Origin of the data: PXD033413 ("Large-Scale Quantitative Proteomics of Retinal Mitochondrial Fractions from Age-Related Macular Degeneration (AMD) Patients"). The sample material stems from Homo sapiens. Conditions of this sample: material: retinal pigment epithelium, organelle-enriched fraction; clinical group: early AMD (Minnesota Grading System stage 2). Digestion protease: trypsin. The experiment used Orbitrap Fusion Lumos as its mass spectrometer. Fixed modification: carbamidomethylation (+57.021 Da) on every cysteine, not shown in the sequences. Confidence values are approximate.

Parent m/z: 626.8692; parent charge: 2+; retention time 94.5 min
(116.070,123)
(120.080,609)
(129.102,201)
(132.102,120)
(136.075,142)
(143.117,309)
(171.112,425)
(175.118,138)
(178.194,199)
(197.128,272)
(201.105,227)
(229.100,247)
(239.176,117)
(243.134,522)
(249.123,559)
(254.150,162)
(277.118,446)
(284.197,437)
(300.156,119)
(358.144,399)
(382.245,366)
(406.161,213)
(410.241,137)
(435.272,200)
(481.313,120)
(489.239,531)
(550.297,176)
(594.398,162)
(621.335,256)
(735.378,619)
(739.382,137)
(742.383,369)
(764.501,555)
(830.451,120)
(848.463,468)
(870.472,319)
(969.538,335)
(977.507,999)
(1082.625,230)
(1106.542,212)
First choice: VAIVKPGVPMEI
Confidence: very high, 99%
Precursor error: -1.8 ppm
Explained intensity: 41%
Precursor neutral mass: 1251.724 Da
Specificity: one end was not made by the enzyme
Order taken from the database: V1-A2, P6-V8, P9-E11
Peak labels:
132.102	y1
143.117	a2
171.112	b2
243.134	y2-H2O
254.150	internal PGV
284.197	b3
358.144	internal PME
382.245	internal VKPG
489.239	y4
742.383	y7
764.501	b8
870.472	y8
969.538	y9
1082.625	y10